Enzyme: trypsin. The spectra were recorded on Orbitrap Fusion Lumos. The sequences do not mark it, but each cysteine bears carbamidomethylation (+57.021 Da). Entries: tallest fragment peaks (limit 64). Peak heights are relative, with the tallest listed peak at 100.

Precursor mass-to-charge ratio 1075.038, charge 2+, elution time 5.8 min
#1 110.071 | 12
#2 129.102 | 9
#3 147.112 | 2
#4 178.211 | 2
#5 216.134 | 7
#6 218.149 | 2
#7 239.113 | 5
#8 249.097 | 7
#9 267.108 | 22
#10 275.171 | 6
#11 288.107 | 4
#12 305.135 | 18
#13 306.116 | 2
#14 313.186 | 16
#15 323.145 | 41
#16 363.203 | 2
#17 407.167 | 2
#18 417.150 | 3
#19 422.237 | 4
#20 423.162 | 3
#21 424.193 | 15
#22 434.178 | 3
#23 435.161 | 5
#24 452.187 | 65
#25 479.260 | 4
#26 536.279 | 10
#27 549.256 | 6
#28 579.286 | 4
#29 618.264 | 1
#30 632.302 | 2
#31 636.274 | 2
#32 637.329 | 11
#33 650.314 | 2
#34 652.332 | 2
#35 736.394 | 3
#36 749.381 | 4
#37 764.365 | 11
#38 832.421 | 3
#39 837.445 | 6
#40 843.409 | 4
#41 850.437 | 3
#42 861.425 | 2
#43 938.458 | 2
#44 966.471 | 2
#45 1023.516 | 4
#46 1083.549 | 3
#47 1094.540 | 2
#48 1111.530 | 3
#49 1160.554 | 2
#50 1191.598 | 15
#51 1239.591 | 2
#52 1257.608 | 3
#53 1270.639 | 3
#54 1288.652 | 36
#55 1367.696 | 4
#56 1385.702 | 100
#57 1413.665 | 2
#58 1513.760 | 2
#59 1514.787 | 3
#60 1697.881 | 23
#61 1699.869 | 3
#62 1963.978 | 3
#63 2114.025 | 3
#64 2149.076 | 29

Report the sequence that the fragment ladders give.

The neutral mass calculated from the precursor m/z 1075.038 and charge 2+ is 2148.061 Da.

The y ladder begins at 19.018 (water plus a proton) and is read from the C-terminus:
y1 147.112: +128.094 = K
y2 218.149: +71.037 = A
y3 275.171: +57.022 = G
y4 422.237: +147.066 = F
y5 479.260: +57.023 = G
y6 536.279: +57.019 = G
y7 637.329: +101.050 = T
y8 736.394: +99.065 = V
y9 837.445: +101.051 = T
y ion 1023.516: +186.071 = a gap that fits W, or A + D, or E + G (order open)
y ion 1094.540: +71.024 = A
y ion 1191.598: +97.058 = P
y ion 1288.652: +97.054 = P
y ion 1385.702: +97.050 = P
y ion 1697.881: +312.179 = a gap, not read here
y ion 1963.978: +266.097 = a gap that fits E + H (order open)
Difference between MH+ and the last y ion: 185.09 = a gap that fits A + N, or G + Q (order open)

We read the b series from the N-terminus, starting from a proton (1.007):
b ion 323.145: +322.138 = a gap, not read here
b ion 452.187: +129.042 = E
b ion 636.274: +184.087 = a gap that fits P + S (order open)
b ion 764.365: +128.091 = K
b ion 861.425: +97.060 = P
b ion 1413.665: +552.240 = a gap, not read here

The complement of y 1963.978 lies 137.05 from b 323.145: H

From these steps alone: [185.09]HE[184.087]KPPPA[186.071]TVTGGFGAK.

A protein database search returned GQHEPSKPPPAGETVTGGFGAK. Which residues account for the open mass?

GQ accounts for the 185.09 gap (calc. 185.080).
PS accounts for the 184.087 gap (calc. 184.085).
GE accounts for the 186.071 gap (calc. 186.064).
The peptide's calculated mass is 2148.060 Da.

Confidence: confident, 99%
Annotation:
- imm(H), 110.071
- y1-H2O+, 129.102
- y1+, 147.112
- int(SK), 216.134
- y2+, 218.149
- int(HE-CO), 239.113
- int(HE-H2O), 249.097
- int(HE), 267.108
- y3+, 275.171
- b3-H2O+, 305.135
- b3-NH3+, 306.116
- int(PSK), 313.186
- b3+, 323.145
- int(PPPA), 363.203
- y4+, 422.237
- a4+, 424.193
- b4-H2O+, 434.178
- b4-NH3+, 435.161
- b4+, 452.187
- y5+, 479.260
- y6+, 536.279
- b6-H2O+, 618.264
- b6+, 636.274
- y7+, 637.329
- y8+, 736.394
- b7+, 764.365
- y9+, 837.445
- b8-H2O+, 843.409
- b8+, 861.425
- y11+, 1023.516
- y12+, 1094.540
- y13+, 1191.598
- y14-H2O+, 1270.639
- y14+, 1288.652
- y15-H2O+, 1367.696
- y15+, 1385.702
- b14+, 1413.665
- y18+, 1697.881
- y20+, 1963.978